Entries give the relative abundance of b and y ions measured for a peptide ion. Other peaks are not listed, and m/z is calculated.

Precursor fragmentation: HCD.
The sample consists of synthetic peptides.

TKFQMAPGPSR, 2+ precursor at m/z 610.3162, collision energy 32
175.119	5	y1
230.150	38	b2
359.204	11	y3
377.218	18	b3
416.225	5	y4
505.277	3	b4
513.278	68	y5
559.792	12	y10++
584.315	40	y6
636.317	2	b5
707.354	6	b6
715.356	46	y7
843.414	46	y8
990.483	100	y9

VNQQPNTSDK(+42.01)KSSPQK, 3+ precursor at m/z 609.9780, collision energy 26
214.119	9	b2
342.177	9	b3
372.224	2	y3
422.748	4	y7++
459.256	1	y4
470.236	6	b4
523.777	2	y9++
546.288	2	y5
574.301	2	y10++
631.323	3	y11++
679.849	100	y12++
743.878	12	y13++
807.908	18	y14++
844.489	2	y7
864.929	9	y15++
1147.595	1	y10
1358.691	2	y12

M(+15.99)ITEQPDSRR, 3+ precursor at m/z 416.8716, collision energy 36
175.119	64	y1
209.630	100	y3++
261.127	3	b2
267.143	3	y4++
315.670	31	y5++
331.220	2	y2
362.174	14	b3
379.699	13	y6++
418.252	11	y3
444.220	12	y7++
494.744	41	y8++
533.279	10	y4
551.286	6	y9++
630.332	9	y5

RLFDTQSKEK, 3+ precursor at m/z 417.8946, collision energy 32
147.113	13	y1
270.192	31	b2
276.155	14	y2
404.250	6	y3
417.261	45	b3
491.282	38	y4
532.288	100	b4
553.285	8	b9++
619.341	12	y5
633.336	21	b5
761.394	8	b6

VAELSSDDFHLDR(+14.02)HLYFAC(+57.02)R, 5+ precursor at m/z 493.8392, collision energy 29
171.113	56	b2
175.119	11	y1
300.155	40	b3
335.150	17	y2
406.187	33	y3
413.239	5	b4
483.734	5	y7++
501.254	25	y11+++
550.277	33	y12+++
553.255	37	y4
568.793	23	y8++
588.619	35	y13+++
626.306	24	y9++
626.962	65	y14+++
655.972	88	y15+++
682.848	48	y10++
684.983	100	y16+++
711.013	9	b18+++
716.318	40	y5
722.678	27	y17+++
751.378	46	y11++
824.912	14	y12++
829.403	11	y6
882.425	13	y13++
966.461	4	y7
983.455	5	y15++
1026.971	5	y16++

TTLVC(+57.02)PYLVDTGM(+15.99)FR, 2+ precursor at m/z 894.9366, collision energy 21
175.119	2	y1
203.103	3	b2
316.187	28	b3
415.255	34	b4
526.244	4	y4
575.286	35	b5
607.797	9	y10++
627.292	6	y5
687.813	52	y11++
737.347	11	y12++
742.319	22	y6
793.889	17	y13++
835.402	4	b7
841.387	20	y7
844.413	2	y14++
948.486	9	b8
954.471	8	y8
1047.554	9	b9
1117.535	4	y9
1162.581	2	b10
1214.587	100	y10
1263.629	1	b11
1374.618	69	y11
1473.687	11	y12

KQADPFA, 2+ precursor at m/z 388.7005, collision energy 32
222.116	4	b4++
237.123	10	y2
257.161	7	b2
270.642	2	b5++
328.198	43	b3
334.176	4	y3
443.225	100	b4
540.278	34	b5
687.346	8	b6

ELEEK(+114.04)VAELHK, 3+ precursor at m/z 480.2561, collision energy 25
147.113	7	y1
199.132	1	y3++
243.134	6	b2
263.653	1	y4++
284.172	10	y2
299.171	19	y5++
348.706	9	y6++
372.182	8	b5++
397.256	13	y3
469.775	24	y7++
501.219	7	b4
526.298	37	y4
534.296	19	y8++
597.336	100	y5
598.817	54	y9++
646.828	4	b10++
655.359	9	y10++
696.404	23	y6
743.357	1	b5
938.542	1	y7

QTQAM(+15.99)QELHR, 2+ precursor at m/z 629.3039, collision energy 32
175.119	100	y1
230.114	36	b2
312.178	63	y2
358.172	18	b3
425.262	41	y3
514.751	24	y8++
554.305	35	y4
565.275	34	y9++
682.363	82	y5
829.398	39	y6
900.436	64	y7
1028.494	46	y8

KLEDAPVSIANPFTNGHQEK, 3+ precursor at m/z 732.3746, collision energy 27
147.113	6	y1
242.186	6	b2
276.155	3	y2
327.676	3	b6++
371.229	6	b3
404.214	6	y3
420.727	16	b8++
477.269	10	b9++
486.256	6	b4
512.787	19	b10++
529.257	97	y9++
541.273	6	y4
557.293	23	b5
569.809	6	b11++
586.278	32	y10++
598.294	10	y5
618.335	3	b12++
621.797	10	y11++
678.339	3	y12++
712.337	19	y6
753.414	26	b7
813.385	35	y7
819.915	13	y15++
840.446	58	b8
855.434	6	y16++
896.455	3	b17++
912.947	6	y17++
953.530	29	b9
960.453	19	y8
977.469	10	y18++
1024.567	32	b10
1034.011	10	y19++
1057.506	100	y9
1138.610	35	b11
1171.549	32	y10
1242.586	16	y11